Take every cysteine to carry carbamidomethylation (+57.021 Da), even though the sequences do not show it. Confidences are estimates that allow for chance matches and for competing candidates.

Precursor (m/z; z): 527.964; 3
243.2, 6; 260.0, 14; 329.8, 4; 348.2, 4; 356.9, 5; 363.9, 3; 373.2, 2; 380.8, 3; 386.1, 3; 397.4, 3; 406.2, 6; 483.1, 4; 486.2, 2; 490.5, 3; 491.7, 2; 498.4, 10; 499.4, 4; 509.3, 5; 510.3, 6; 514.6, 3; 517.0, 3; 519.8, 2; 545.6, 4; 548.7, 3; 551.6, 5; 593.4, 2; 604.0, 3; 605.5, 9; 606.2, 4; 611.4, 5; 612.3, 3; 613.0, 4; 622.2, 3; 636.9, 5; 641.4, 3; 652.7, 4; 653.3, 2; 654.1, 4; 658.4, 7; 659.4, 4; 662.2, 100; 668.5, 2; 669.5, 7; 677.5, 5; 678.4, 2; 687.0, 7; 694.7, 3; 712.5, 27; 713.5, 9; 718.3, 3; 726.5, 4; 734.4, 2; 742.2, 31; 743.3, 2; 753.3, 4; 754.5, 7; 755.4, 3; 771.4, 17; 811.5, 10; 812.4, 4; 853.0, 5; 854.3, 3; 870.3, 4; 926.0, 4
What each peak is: y4 (498.4), y5 +I (611.4), y6 +T (712.5), y7 +V (811.5), y7 2+ (406.2), y11 2+ (605.5), y13 2+ +CL (742.2), b2 +VC (260.0), b3 +L (373.2), b7 (771.4), y12 2+ or b12 2+ (662.2), y4 isotope (499.4), y6 isotope (713.5), y7 isotope (812.4)
Call: VCLNNGLVTITHLK (near certain)
Elemental formula: C69H120N20O20S; Intensity explained: 57%; Protein's organism: Oryza sativa

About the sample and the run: Species of origin: Oryza sativa. Experimental condition: material: undifferentiated cultured cells; extract: tryptic digest. The enzyme used for digestion was trypsin. The peptides were measured on LTQ Orbitrap. Fragments were measured at unit resolution, so match them within 0.5 m/z.